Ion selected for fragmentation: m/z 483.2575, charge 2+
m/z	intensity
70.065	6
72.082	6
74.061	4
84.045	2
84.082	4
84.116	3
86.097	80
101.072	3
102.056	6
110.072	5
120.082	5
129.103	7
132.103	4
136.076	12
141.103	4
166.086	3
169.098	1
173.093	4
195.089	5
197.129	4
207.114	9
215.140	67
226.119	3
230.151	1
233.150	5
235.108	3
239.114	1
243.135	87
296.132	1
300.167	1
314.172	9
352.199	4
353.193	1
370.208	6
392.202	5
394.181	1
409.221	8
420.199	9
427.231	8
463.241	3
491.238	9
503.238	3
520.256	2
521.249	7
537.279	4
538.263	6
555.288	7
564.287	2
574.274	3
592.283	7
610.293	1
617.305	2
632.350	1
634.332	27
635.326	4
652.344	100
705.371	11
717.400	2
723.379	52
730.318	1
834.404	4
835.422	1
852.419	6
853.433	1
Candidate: LEAPQGHTI [0.99]
Modified residues: none
Error: +2.7 ppm
Matched intensity: 83%
Cleavages seen: 8 of 8
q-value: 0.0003
Source protein: Cubilin (CUBN, O60494)
Measured neutral mass: 964.500 Da
Residues the ladder does not order: none
Fragment ions:
70.065	6	Imm-P
72.082	6	unknown
74.061	4	Imm-T
84.045	2	Imm-E-H2O
84.082	4	unknown
84.116	3	unknown
86.097	80	Imm-L/I
101.072	3	Imm-Q
102.056	6	Imm-E
110.072	5	Imm-H
120.082	5	unknown
129.103	7	unknown
132.103	4	y1
136.076	12	unknown
141.103	4	AP-CO internal
166.086	3	unknown
169.098	1	AP internal
173.093	4	unknown
195.089	5	GH internal
197.129	4	unknown
207.114	9	unknown
215.140	67	a2
226.119	3	PQ internal
230.151	1	unknown
233.150	5	y2
235.108	3	unknown
239.114	1	HT internal
243.135	87	b2
296.132	1	unknown
300.167	1	unknown
314.172	9	b3
352.199	4	y3-H2O
353.193	1	y7-H2O++
370.208	6	y3
392.202	5	unknown
394.181	1	unknown
409.221	8	y4-H2O
420.199	9	PQGH internal
427.231	8	y4
463.241	3	unknown
491.238	9	unknown
503.238	3	unknown
520.256	2	unknown
521.249	7	PQGHT internal
537.279	4	y5-H2O
538.263	6	y5-NH3
555.288	7	y5
564.287	2	unknown
574.274	3	unknown
592.283	7	unknown
610.293	1	unknown
617.305	2	unknown
632.350	1	unknown
634.332	27	y6-H2O
635.326	4	unknown
652.344	100	y6
705.371	11	y7-H2O
717.400	2	unknown
723.379	52	y7
730.318	1	unknown
834.404	4	b8
835.422	1	unknown
852.419	6	y8
853.433	1	unknown

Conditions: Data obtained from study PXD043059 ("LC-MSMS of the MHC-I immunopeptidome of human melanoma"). Sample: Homo sapiens. Sample conditions: extract: MHC class I immunoprecipitated peptides. The experiment did not involve protease digestion of the sample. Measurements were performed with orbitrap as the instrument.